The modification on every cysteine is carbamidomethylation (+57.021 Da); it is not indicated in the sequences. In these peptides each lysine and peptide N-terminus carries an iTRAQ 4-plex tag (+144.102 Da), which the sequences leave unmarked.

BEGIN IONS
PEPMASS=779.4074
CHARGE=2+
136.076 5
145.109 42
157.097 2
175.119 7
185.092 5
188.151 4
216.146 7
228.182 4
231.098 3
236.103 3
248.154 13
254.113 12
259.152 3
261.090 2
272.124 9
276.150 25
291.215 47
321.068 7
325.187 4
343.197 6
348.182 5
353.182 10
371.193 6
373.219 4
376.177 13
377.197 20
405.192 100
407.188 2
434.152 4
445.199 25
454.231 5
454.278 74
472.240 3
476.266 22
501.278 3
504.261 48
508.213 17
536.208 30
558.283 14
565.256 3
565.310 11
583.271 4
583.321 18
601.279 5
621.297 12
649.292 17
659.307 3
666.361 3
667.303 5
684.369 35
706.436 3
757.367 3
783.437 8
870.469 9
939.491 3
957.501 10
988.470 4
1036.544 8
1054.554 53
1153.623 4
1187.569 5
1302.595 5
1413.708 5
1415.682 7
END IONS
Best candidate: MEVPSSVTEYK
Estimated probability: 99%
Molecular formula: C63[13C]6H112N14[15N]2O22S
Theoretical neutral mass: 1556.8000 Da
Precursor mass error: +0.2 ppm
Intensity explained: 71%
Backbone bonds with an ion: 10 of 10
From protein: Mannose-6-phosphate isomerase (Mpi, Q924M7)
Species: Mus musculus
Precursor neutral mass: 1556.800 Da
Matched peaks:
ion	m/z
y1+ +K	291.215
y2+ +Y	454.278
y3+ +E	583.321
y4+ +T	684.369
y5+ +V	783.437
y6+ +S	870.469
y7+ +S	957.501
y8+ +P	1054.554
y9+ +V	1153.623
b1+ +M	276.150
b2+ +E	405.192
b3+ +V	504.261
y3-H2O+	565.310
y4-H2O+	666.361
y7-H2O+	939.491
y8-H2O+	1036.544
b6-H2O+	757.367
a1+	248.154
a2+	377.197
a3+	476.266
int. PS-CO	157.097
int. PS	185.092
int. TE	231.098
int. PSS-H2O	254.113
int. PSS	272.124
int. VPSS	371.193
int. PSSVT	472.240
int. PSSVTE	601.279
immonium Y	136.076
intact tag	145.109

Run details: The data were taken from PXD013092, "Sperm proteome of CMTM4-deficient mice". Organism: Mus musculus. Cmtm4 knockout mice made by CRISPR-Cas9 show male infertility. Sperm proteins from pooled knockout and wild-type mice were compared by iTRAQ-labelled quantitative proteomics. Recorded for this sample: material: sperm; itraq mix: Cmtm4 knockout and wild type. Protease: trypsin. Instrument: Q Exactive.